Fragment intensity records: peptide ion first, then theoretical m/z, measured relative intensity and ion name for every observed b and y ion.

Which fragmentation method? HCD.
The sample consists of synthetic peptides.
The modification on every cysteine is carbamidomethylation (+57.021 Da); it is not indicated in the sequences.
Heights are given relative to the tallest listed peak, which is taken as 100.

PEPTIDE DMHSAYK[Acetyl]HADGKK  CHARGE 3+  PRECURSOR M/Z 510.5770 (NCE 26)
#1 147.113: 31 "y1"
#2 247.075: 7 "b2"
#3 275.208: 1 "y2"
#4 328.180: 15 "y6++"
#5 332.229: 20 "y3"
#6 384.134: 40 "b3"
#7 413.233: 5 "y7++"
#8 438.189: 4 "b7++"
#9 447.256: 15 "y4"
#10 471.166: 11 "b4"
#11 494.764: 10 "y8++"
#12 506.719: 30 "b8++"
#13 518.293: 35 "y5"
#14 530.283: 22 "y9++"
#15 542.237: 11 "b9++"
#16 573.799: 100 "y10++"
#17 599.751: 30 "b10++"
#18 628.262: 6 "b11++"
#19 642.328: 81 "y11++"
#20 655.352: 25 "y6"
#21 692.309: 54 "b12++"
#22 705.266: 7 "b6"
#23 825.458: 1 "y7"
#24 875.372: 11 "b7"

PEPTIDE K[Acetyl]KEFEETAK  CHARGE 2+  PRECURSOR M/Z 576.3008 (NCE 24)
#1 147.113: 19 "y1"
#2 218.150: 12 "y2"
#3 299.208: 58 "b2"
#4 319.198: 22 "y3"
#5 428.250: 17 "b3"
#6 448.240: 18 "y4"
#7 467.729: 8 "b7++"
#8 491.248: 10 "y8++"
#9 575.319: 3 "b4"
#10 704.361: 12 "b5"
#11 724.351: 29 "y6"
#12 833.404: 14 "b6"
#13 853.394: 100 "y7"
#14 934.452: 9 "b7"
#15 981.489: 15 "y8"
#16 1005.489: 21 "b8"

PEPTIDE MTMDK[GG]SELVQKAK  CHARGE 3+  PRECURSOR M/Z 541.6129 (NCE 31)
#1 147.113: 6 "y1"
#2 218.150: 11 "y2"
#3 233.095: 23 "b2"
#4 287.190: 3 "y5++"
#5 343.732: 5 "y6++"
#6 346.245: 11 "y3"
#7 451.769: 2 "y8++"
#8 469.191: 1 "b7++"
#9 474.303: 23 "y4"
#10 479.163: 2 "b4"
#11 572.838: 22 "y9++"
#12 573.372: 27 "y5"
#13 630.351: 40 "y10++"
#14 686.456: 18 "y6"
#15 695.872: 83 "y11++"
#16 721.301: 1 "b5"
#17 738.863: 1 "b12++"
#18 746.395: 100 "y12++"
#19 815.499: 9 "y7"
#20 902.531: 17 "y8"
#21 937.375: 3 "b7"
#22 1050.459: 2 "b8"
#23 1144.668: 2 "y9"
#24 1259.695: 3 "y10"

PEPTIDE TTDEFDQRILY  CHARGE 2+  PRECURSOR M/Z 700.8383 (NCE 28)
#1 182.081: 41 "y1"
#2 203.103: 91 "b2"
#3 295.165: 55 "y2"
#4 318.130: 39 "b3"
#5 408.249: 3 "y3"
#6 447.172: 38 "b4"
#7 477.756: 2 "y7++"
#8 497.217: 100 "b8++"
#9 553.759: 37 "b9++"
#10 564.350: 26 "y4"
#11 594.241: 8 "b5"
#12 610.301: 11 "b10++"
#13 650.314: 2 "y10++"
#14 692.409: 66 "y5"
#15 709.268: 6 "b6"
#16 807.436: 67 "y6"
#17 837.326: 2 "b7"
#18 954.504: 69 "y7"
#19 993.427: 36 "b8"
#20 1083.547: 37 "y8"
#21 1106.511: 52 "b9"
#22 1198.574: 99 "y9"
#23 1219.595: 15 "b10"
#24 1299.622: 5 "y10"

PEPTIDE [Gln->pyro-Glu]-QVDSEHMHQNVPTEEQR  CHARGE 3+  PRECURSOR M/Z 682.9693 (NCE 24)
#1 175.119: 1 "y1"
#2 303.178: 4 "y2"
#3 380.185: 25 "y6++"
#4 429.719: 2 "y7++"
#5 432.220: 2 "y3"
#6 474.187: 1 "b8++"
#7 538.217: 10 "b9++"
#8 550.770: 3 "y9++"
#9 561.263: 2 "y4"
#10 595.238: 63 "b10++"
#11 619.300: 3 "y10++"
#12 644.772: 94 "b11++"
#13 662.310: 4 "y5"
#14 679.268: 2 "b6"
#15 684.820: 4 "y11++"
#16 693.299: 1 "b12++"
#17 753.349: 6 "y12++"
#18 759.363: 100 "y6"
#19 810.309: 1 "b7"
#20 858.432: 3 "y7"
#21 861.387: 2 "y14++"
#22 872.865: 3 "b15++"
#23 947.368: 7 "b8"
#24 972.474: 5 "y8"
#25 1189.469: 3 "b10"
#26 1288.537: 8 "b11"

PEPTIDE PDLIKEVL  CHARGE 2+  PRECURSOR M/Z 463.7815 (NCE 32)
#1 132.102: 96 "y1"
#2 213.087: 100 "b2"
#3 231.170: 20 "y2"
#4 326.171: 75 "b3"
#5 348.700: 38 "b6++"
#6 398.234: 24 "b7++"
#7 439.255: 27 "b4"
#8 488.308: 43 "y4"
#9 601.392: 13 "y5"
#10 696.393: 29 "b6"
#11 714.476: 17 "y6"
#12 795.461: 13 "b7"
#13 829.503: 21 "y7"

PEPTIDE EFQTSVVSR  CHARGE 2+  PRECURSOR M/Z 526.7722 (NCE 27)
#1 175.119: 18 "y1"
#2 262.151: 28 "y2"
#3 277.118: 11 "b2"
#4 361.219: 46 "y3"
#5 388.717: 12 "y7++"
#6 405.177: 7 "b3"
#7 460.288: 34 "y4"
#8 462.251: 3 "y8++"
#9 547.320: 58 "y5"
#10 648.367: 100 "y6"
#11 776.426: 58 "y7"
#12 791.393: 10 "b7"

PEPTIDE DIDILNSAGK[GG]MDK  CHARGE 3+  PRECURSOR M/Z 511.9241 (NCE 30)
#1 147.113: 12 "y1"
#2 229.118: 100 "b2"
#3 262.140: 8 "y2"
#4 318.163: 2 "y4++"
#5 344.145: 34 "b3"
#6 393.180: 14 "y3"
#7 457.229: 11 "b4"
#8 482.729: 8 "y8++"
#9 539.271: 17 "y9++"
#10 570.313: 3 "b5"
#11 635.318: 6 "y4"
#12 653.327: 9 "y11++"
#13 684.356: 2 "b6"
#14 692.340: 59 "y5"
#15 763.377: 40 "y6"
#16 771.388: 4 "b7"
#17 850.409: 62 "y7"
#18 964.452: 71 "y8"
#19 1077.536: 31 "y9"

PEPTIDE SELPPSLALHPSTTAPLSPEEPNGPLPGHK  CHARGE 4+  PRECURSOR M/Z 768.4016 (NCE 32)
#1 147.113: 4 "y1"
#2 217.082: 100 "b2"
#3 284.172: 4 "y2"
#4 330.166: 13 "b3"
#5 341.193: 2 "y3"
#6 427.219: 2 "b4"
#7 438.246: 44 "y4"
#8 458.754: 28 "y9++"
#9 523.275: 3 "y10++"
#10 524.271: 3 "b5"
#11 551.330: 2 "y5"
#12 636.323: 41 "y12++"
#13 648.383: 9 "y6"
#14 679.839: 11 "y13++"
#15 705.404: 16 "y7"
#16 784.907: 14 "y15++"
#17 819.447: 8 "y8"
#18 820.426: 5 "y16++"
#19 882.129: 2 "y26+++"
#20 900.481: 5 "b18++"
#21 914.480: 7 "y27+++"
#22 916.500: 65 "y9"
#23 1013.516: 3 "y20++"
#24 1045.542: 8 "y10"
#25 1271.638: 31 "y12"
#26 1322.690: 3 "y26++"
#27 1358.670: 10 "y13"
#28 1568.807: 10 "y15"

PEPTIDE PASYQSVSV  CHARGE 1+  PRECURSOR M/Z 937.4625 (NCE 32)
#1 169.097: 38 "b2"
#2 205.118: 14 "y2"
#3 256.129: 83 "b3"
#4 304.187: 3 "y3"
#5 419.193: 52 "b4"
#6 547.251: 100 "b5"
#7 634.283: 57 "b6"
#8 733.352: 22 "b7"
#9 820.384: 10 "b8"

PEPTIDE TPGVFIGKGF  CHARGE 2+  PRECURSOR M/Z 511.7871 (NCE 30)
#1 166.086: 11 "y1"
#2 199.108: 24 "b2"
#3 223.108: 14 "y2"
#4 256.129: 25 "b3"
#5 261.158: 5 "y5++"
#6 334.692: 2 "y6++"
#7 351.203: 11 "y3"
#8 355.198: 23 "b4"
#9 408.224: 36 "y4"
#10 429.248: 4 "b9++"
#11 461.263: 100 "y9++"
#12 502.266: 6 "b5"
#13 521.308: 21 "y5"
#14 615.350: 13 "b6"
#15 668.377: 52 "y6"
#16 672.372: 8 "b7"
#17 767.445: 9 "y7"
#18 824.466: 32 "y8"
#19 921.519: 6 "y9"

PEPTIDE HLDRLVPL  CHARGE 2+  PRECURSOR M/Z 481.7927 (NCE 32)
#1 229.155: 100 "y2"
#2 251.150: 16 "b2"
#3 261.643: 15 "b4++"
#4 318.185: 19 "b5++"
#5 328.223: 2 "y3"
#6 366.177: 2 "b3"
#7 367.719: 36 "b6++"
#8 416.245: 7 "b7++"
#9 522.278: 9 "b4"
#10 635.362: 21 "b5"
#11 712.435: 38 "y6"
#12 734.431: 69 "b6"
#13 825.519: 48 "y7"

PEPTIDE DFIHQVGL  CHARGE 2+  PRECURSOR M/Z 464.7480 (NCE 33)
#1 132.102: 100 "y1"
#2 189.123: 93 "y2"
#3 263.103: 29 "b2"
#4 288.192: 2 "y3"
#5 321.156: 5 "b5++"
#6 376.187: 10 "b3"
#7 416.250: 8 "y4"
#8 513.246: 58 "b4"
#9 553.309: 17 "y5"
#10 641.304: 81 "b5"
#11 666.393: 10 "y6"
#12 740.373: 15 "b6"
#13 797.394: 17 "b7"